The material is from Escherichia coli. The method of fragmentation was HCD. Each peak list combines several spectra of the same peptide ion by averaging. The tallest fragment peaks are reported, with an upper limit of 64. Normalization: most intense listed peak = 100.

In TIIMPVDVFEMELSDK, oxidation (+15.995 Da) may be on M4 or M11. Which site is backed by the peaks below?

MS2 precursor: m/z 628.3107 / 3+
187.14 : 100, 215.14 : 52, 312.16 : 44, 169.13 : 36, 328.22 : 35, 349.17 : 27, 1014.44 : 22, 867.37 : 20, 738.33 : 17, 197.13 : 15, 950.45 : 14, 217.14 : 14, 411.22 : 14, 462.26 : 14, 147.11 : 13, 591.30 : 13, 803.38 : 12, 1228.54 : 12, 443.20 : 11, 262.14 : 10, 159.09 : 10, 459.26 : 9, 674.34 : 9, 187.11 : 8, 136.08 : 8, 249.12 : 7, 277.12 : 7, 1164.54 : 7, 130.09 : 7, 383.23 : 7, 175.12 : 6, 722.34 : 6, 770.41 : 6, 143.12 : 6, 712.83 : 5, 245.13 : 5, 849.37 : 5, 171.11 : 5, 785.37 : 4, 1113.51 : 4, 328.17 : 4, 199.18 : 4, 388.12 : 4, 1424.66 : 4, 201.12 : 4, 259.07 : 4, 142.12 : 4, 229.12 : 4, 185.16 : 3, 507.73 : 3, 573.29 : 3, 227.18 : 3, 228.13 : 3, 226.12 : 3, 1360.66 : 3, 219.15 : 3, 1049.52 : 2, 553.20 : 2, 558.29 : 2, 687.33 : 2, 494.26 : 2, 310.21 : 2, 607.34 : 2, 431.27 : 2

The site turns out to be M11: TIIMPVDVFEM[+15.9949]ELSDK. With the modification on M11 there is a fit to y6 at 738.33, y7 at 867.37 and y8 at 1014.44; with it on M4 there is not.

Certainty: 99%
Peak assignments:
mz,ion
187.14,a2
215.14,b2
312.16,int PVD
328.22,b3
349.17,y3
1014.44,y8
867.37,y7
738.33,y6
197.13,b2-H2O
950.45,y8-CH4SO
217.14,int IM-CO
411.22,int PVDV
462.26,y4
147.11,y1
591.30,y5
803.38,y7-CH4SO
1228.54,y10
443.20,int MPVD
262.14,y2
459.26,b4
674.34,y6-CH4SO
249.12,int FE-CO
277.12,int FE
1164.54,y10-CH4SO
130.09,y1-NH3
770.41,b7
712.83,y12++
245.13,int IM
849.37,y7-H2O
1113.51,y9
328.17,int MPV
199.18,int II-CO
1424.66,y12
201.12,int LS
507.73,y8++
573.29,y5-H2O
227.18,int II
1360.66,y12-CH4SO
1049.52,y9-CH4SO
553.20,int FEM[+15.9949]E
558.29,int PVDVF
687.33,int PVDVFE
310.21,b3-H2O
431.27,a4